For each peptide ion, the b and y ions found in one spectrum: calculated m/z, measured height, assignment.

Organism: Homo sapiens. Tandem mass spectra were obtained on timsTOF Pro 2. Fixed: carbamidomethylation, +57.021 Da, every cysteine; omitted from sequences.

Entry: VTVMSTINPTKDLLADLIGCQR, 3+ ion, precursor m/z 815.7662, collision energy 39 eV
-----
	431.232 | 93 (b4)
	463.208 | 64 (y3)
	520.230 | 100 (y4)
	586.821 | 67 (b11(2+))
	619.312 | 15 (b6)
	633.314 | 84 (y5)
	644.334 | 60 (b12(2+))
	700.876 | 76 (b13(2+))
	746.398 | 16 (y6)
	857.451 | 96 (y15(2+))
	861.425 | 58 (y7)
	932.462 | 36 (y8)
	1045.546 | 15 (y9)
	1172.634 | 33 (b11)
	1273.657 | 15 (y11)
	1287.661 | 33 (b12)
	1401.752 | 18 (y12)
	1599.852 | 34 (y14)
-----

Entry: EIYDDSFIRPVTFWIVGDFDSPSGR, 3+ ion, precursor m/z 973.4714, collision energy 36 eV
-----
	243.134 | 23 (b2)
	406.197 | 11 (b3)
	416.225 | 34 (y4)
	503.257 | 25 (y5)
	518.738 | 36 (y10(2+))
	521.224 | 5 (b4)
	570.272 | 10 (b9(2+))
	575.280 | 38 (y11(2+))
	618.284 | 40 (y6)
	618.798 | 21 (b10(2+))
	636.251 | 24 (b5)
	668.320 | 36 (y12(2+))
	668.333 | 24 (b11(2+))
	718.856 | 14 (b12(2+))
	723.283 | 11 (b6)
	741.854 | 39 (y13(2+))
	765.353 | 10 (y7)
	792.378 | 21 (y14(2+))
	792.391 | 40 (b13(2+))
	870.352 | 25 (b7)
	880.380 | 24 (y8)
	885.430 | 26 (b14(2+))
	890.439 | 10 (y16(2+))
	937.401 | 100 (y9)
	941.972 | 29 (b15(2+))
	968.489 | 26 (y17(2+))
	983.436 | 5 (b8)
	991.507 | 5 (b16(2+))
	1020.017 | 5 (b17(2+))
	1025.031 | 12 (y18(2+))
	1036.469 | 48 (y10)
	1077.531 | 21 (b18(2+))
	1139.537 | 21 (b9)
	1142.081 | 25 (y20(2+))
	1149.553 | 24 (y11)
	1151.065 | 13 (b19(2+))
	1199.595 | 18 (y21(2+))
	1208.578 | 11 (b20(2+))
	1236.589 | 10 (b10)
	1252.094 | 5 (b21(2+))
	1257.108 | 34 (y22(2+))
	1335.633 | 12 (y12)
	1335.658 | 5 (b11)
	1338.640 | 22 (y23(2+))
	1436.706 | 17 (b12)
	1482.701 | 10 (y13)
	1583.749 | 5 (y14)
	1583.774 | 18 (b13)
-----

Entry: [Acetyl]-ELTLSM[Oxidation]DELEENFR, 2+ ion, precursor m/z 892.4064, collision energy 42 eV
-----
	386.192 | 56 (b3)
	586.308 | 100 (b5)
	936.442 | 13 (y7)
	1051.469 | 51 (y8)
	1198.505 | 18 (y9)
	1398.621 | 62 (y11)
-----

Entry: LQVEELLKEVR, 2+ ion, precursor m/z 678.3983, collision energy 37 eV
-----
	242.150 | 15 (b2)
	274.187 | 65 (y2)
	403.230 | 100 (y3)
	470.261 | 29 (b4)
	531.325 | 72 (y4)
	599.304 | 50 (b5)
	644.409 | 63 (y5)
	757.493 | 13 (y6)
	886.536 | 42 (y7)
	1015.578 | 54 (y8)
	1082.609 | 13 (b9)
	1114.647 | 53 (y9)
	1242.705 | 54 (y10)
-----

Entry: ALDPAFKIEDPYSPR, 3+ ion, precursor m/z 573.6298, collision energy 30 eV
-----
	272.172 | 55 (y2)
	300.155 | 9 (b3)
	310.164 | 32 (y5(2+))
	359.204 | 35 (y3)
	432.198 | 20 (y7(2+))
	522.267 | 23 (y4)
	552.788 | 33 (y9(2+))
	619.320 | 81 (y5)
	626.322 | 67 (y10(2+))
	661.841 | 36 (y11(2+))
	710.367 | 41 (y12(2+))
	734.347 | 27 (y6)
	767.880 | 50 (y13(2+))
	863.389 | 9 (y7)
	976.473 | 100 (y8)
	1104.568 | 46 (y9)
	1251.637 | 37 (y10)
-----

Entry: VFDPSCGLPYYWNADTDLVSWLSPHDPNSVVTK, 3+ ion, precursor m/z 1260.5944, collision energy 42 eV
-----
	362.171 | 48 (b3)
	546.256 | 53 (b5)
	783.899 | 100 (y14(2+))
	876.392 | 33 (b8)
	973.445 | 33 (b9)
	1148.066 | 14 (y21(2+))
	1241.106 | 82 (y22(2+))
	1299.571 | 34 (b11)
	1452.696 | 27 (y25(2+))
	1518.679 | 45 (b26(2+))
	1537.748 | 59 (y27(2+))
-----

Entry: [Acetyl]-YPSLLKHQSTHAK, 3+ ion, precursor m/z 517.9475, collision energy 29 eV
-----
	404.707 | 100 (y7(2+))
	441.248 | 21 (b7(2+))
	456.257 | 44 (y4)
	468.754 | 61 (y8(2+))
	503.250 | 61 (b4)
	505.277 | 34 (b8(2+))
	525.296 | 45 (y9(2+))
	599.317 | 52 (b10(2+))
	616.334 | 44 (b5)
	744.429 | 54 (b6)
	808.406 | 55 (y7)
	936.501 | 23 (y8)
	1049.585 | 48 (y9)
-----

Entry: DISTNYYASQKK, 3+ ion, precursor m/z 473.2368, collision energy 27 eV
-----
	275.208 | 13 (y2)
	403.266 | 13 (y3)
	444.235 | 71 (y7(2+))
	490.298 | 81 (y4)
	501.256 | 66 (y8(2+))
	561.336 | 67 (y5)
	595.296 | 28 (y10(2+))
	724.399 | 67 (y6)
	887.462 | 27 (y7)
	1001.505 | 100 (y8)
-----

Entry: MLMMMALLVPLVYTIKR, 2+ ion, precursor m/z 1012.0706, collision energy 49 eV
-----
	245.132 | 19 (b2)
	376.172 | 30 (b3)
	507.213 | 20 (b4)
	517.346 | 19 (y4)
	638.253 | 42 (b5)
	680.409 | 39 (y5)
	709.290 | 11 (b6)
	822.374 | 31 (b7)
	892.561 | 19 (y7)
	935.458 | 20 (b8)
	989.614 | 100 (y8)
	1088.683 | 39 (y9)
	1201.767 | 11 (y10)
	1314.851 | 27 (y11)
	1385.888 | 48 (y12)
	1516.928 | 10 (y13)
-----

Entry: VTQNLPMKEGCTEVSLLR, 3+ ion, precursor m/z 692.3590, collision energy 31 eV
-----
	329.182 | 13 (b3)
	401.287 | 34 (y3)
	443.225 | 7 (b4)
	488.319 | 37 (y4)
	521.273 | 16 (b9(2+))
	549.784 | 7 (b10(2+))
	556.309 | 25 (b5)
	587.388 | 30 (y5)
	646.337 | 21 (y11(2+))
	653.362 | 15 (b6)
	711.858 | 30 (y12(2+))
	716.430 | 46 (y6)
	744.845 | 34 (b13(2+))
	760.384 | 100 (y13(2+))
	816.926 | 25 (y14(2+))
	817.478 | 30 (y7)
	873.948 | 30 (y15(2+))
	937.977 | 26 (y16(2+))
	977.508 | 6 (y8)
	988.501 | 19 (y17(2+))
	1034.530 | 27 (y9)
	1098.561 | 13 (b10)
	1163.573 | 16 (y10)
	1291.667 | 30 (y11)
-----

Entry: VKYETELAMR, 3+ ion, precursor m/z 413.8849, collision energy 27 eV
-----
	306.159 | 18 (y2)
	377.197 | 100 (y3)
	391.234 | 26 (b3)
	490.281 | 77 (y4)
	520.277 | 8 (b4)
	619.323 | 8 (y5)
	621.324 | 37 (b5)
	720.371 | 35 (y6)
	849.413 | 8 (y7)
	1012.477 | 8 (y8)
-----

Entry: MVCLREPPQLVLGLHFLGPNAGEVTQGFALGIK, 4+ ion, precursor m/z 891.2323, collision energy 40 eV
-----
	317.218 | 69 (y3)
	430.302 | 19 (y4)
	492.244 | 36 (b8(2+))
	501.340 | 100 (y5)
	556.273 | 50 (b9(2+))
	648.408 | 33 (y6)
	662.349 | 81 (b11(2+))
	705.429 | 66 (y7)
	789.375 | 38 (b6)
	833.488 | 16 (y8)
	934.536 | 69 (y9)
	946.008 | 36 (b16(2+))
	1002.550 | 19 (b17(2+))
	1033.604 | 17 (y10)
	1136.608 | 77 (b20(2+))
	1265.159 | 50 (b23(2+))
	1404.748 | 16 (y14)
-----

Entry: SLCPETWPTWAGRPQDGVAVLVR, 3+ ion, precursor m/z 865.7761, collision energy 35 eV
-----
	361.154 | 49 (b3)
	486.340 | 24 (y4)
	527.306 | 39 (y10(2+))
	587.249 | 30 (b5)
	633.867 | 54 (y12(2+))
	669.386 | 45 (y13(2+))
	688.297 | 26 (b6)
	713.467 | 19 (y7)
	762.426 | 35 (y14(2+))
	771.862 | 14 (b13(2+))
	812.950 | 21 (y15(2+))
	828.494 | 7 (y8)
	861.476 | 38 (y16(2+))
	874.376 | 31 (b7)
	954.516 | 15 (y17(2+))
	1005.039 | 27 (y18(2+))
	1069.561 | 32 (y19(2+))
	1118.087 | 100 (y20(2+))
	1198.102 | 36 (y21(2+))
	1329.593 | 16 (b11)
-----

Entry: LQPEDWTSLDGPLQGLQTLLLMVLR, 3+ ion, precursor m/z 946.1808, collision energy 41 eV
-----
	387.271 | 13 (y3)
	518.312 | 55 (y4)
	857.564 | 65 (y7)
	870.399 | 49 (b7)
	958.612 | 100 (y8)
-----